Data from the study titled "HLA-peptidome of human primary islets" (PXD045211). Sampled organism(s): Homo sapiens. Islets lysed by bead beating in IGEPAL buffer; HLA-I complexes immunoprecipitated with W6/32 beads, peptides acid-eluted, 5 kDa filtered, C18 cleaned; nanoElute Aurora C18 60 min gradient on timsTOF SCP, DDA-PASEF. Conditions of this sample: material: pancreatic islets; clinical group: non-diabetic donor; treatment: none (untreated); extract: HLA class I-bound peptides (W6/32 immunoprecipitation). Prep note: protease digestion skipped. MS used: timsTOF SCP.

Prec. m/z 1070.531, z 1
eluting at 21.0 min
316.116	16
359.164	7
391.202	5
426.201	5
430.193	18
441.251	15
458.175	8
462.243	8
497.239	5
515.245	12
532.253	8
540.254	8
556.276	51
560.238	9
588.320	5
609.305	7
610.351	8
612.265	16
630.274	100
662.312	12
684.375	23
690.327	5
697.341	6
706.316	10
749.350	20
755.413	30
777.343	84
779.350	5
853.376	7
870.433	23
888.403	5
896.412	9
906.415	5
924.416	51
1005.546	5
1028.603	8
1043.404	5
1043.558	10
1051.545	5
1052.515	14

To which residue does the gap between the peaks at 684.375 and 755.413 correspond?
Peak-to-peak difference 71.038; matches alanine (A), residue mass 71.037.

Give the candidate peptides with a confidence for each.
AEDAKDFFK
Confidence in the match: 99%

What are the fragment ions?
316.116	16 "b3"
359.164	7 "unknown"
391.202	5 "internal KDF"
426.201	5 "unknown"
430.193	18 "internal DAKD"
441.251	15 "y3"
458.175	8 "unknown"
462.243	8 "internal AKDF"
497.239	5 "b5-H2O"
515.245	12 "b5"
532.253	8 "unknown"
540.254	8 "unknown"
556.276	51 "y4"
560.238	9 "unknown"
588.320	5 "unknown"
609.305	7 "unknown"
610.351	8 "unknown"
612.265	16 "b6-H2O"
630.274	100 "b6"
662.312	12 "unknown"
684.375	23 "y5"
690.327	5 "unknown"
697.341	6 "unknown"
706.316	10 "unknown"
749.350	20 "a7"
755.413	30 "y6"
777.343	84 "b7"
779.350	5 "unknown"
853.376	7 "unknown"
870.433	23 "y7"
888.403	5 "unknown"
896.412	9 "a8"
906.415	5 "b8-H2O"
924.416	51 "b8"
1005.546	5 "unknown"
1028.603	8 "unknown"
1043.404	5 "unknown"
1043.558	10 "unknown"
1051.545	5 "unknown"
1052.515	14 "p-H2O"

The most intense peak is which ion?
The peak at m/z 630.274 is assigned to b6, which represents the first 6 residues (AEDAKD), charge 1+.

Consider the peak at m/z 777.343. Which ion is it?
mz=777.343; ion=b7; description=the first 7 residues (AEDAKDF), charge 1+

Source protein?
Prefoldin subunit 5 (PFDN5, Q99471), residues 96 to 104.